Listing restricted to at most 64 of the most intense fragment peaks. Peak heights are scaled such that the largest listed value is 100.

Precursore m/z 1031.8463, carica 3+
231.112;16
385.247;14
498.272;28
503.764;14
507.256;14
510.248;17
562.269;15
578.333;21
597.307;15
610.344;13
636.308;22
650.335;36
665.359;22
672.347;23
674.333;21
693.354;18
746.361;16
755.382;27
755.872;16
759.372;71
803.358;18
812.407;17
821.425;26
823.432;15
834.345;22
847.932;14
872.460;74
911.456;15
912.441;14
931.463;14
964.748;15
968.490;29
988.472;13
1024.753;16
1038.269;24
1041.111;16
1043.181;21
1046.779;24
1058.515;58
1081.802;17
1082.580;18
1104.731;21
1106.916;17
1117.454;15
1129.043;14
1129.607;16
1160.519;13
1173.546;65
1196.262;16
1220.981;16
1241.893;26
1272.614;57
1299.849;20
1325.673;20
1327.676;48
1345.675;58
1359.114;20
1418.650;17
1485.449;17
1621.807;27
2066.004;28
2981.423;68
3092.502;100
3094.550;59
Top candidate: IPFSTFQFLYTYIAEVDGEISSSHVSR
Estimated probability: 0.90
Formula: C143H209N33O44
Monoisotopic mass: 3092.5131 Da
Precursor mass error: +1.3 ppm
Intensity explained: 36%
Bonds covered: 12 of 26
Protein match: Ropporin-1 (Ropn1, Q9ESG2)
Precursor neutral mass: 3092.517 Da
Fragment ions:
231.112;16 "?"
385.247;14 "?"
498.272;28 "y4"
503.764;14 "?"
507.256;14 "?"
510.248;17 "?"
562.269;15 "?"
578.333;21 "?"
597.307;15 "?"
610.344;13 "?"
636.308;22 "?"
650.335;36 "?"
665.359;22 "a6"
672.347;23 "y6"
674.333;21 "?"
693.354;18 "b6"
746.361;16 "?"
755.382;27 "?"
755.872;16 "?"
759.372;71 "y7"
803.358;18 "?"
812.407;17 "?"
821.425;26 "b7"
823.432;15 "?"
834.345;22 "?"
847.932;14 "?"
872.460;74 "y8"
911.456;15 "?"
912.441;14 "?"
931.463;14 "?"
964.748;15 "?"
968.490;29 "b8"
988.472;13 "?"
1024.753;16 "?"
1038.269;24 "?"
1041.111;16 "?"
1043.181;21 "?"
1046.779;24 "?"
1058.515;58 "y10"
1081.802;17 "?"
1082.580;18 "?"
1104.731;21 "?"
1106.916;17 "?"
1117.454;15 "?"
1129.043;14 "?"
1129.607;16 "?"
1160.519;13 "?"
1173.546;65 "y11"
1196.262;16 "?"
1220.981;16 "?"
1241.893;26 "?"
1272.614;57 "y12"
1299.849;20 "?"
1325.673;20 "?"
1327.676;48 "b11-H2O"
1345.675;58 "b11"
1359.114;20 "?"
1418.650;17 "?"
1485.449;17 "?"
1621.807;27 "b13"
2066.004;28 "?"
2981.423;68 "?"
3092.502;100 "?"
3094.550;59 "?"

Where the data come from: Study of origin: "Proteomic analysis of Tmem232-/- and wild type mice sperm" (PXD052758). Derived from Mus musculus. Sample conditions: material: sperm from caudal epididymis; time: 8 weeks old; multiplexed genotypes: Tmem232 knockout and wild type. Protease used: trypsin. Which instrument? timsTOF Pro. Multiply charged fragments may be listed at their singly charged m/z, since the data were charge-deconvoluted.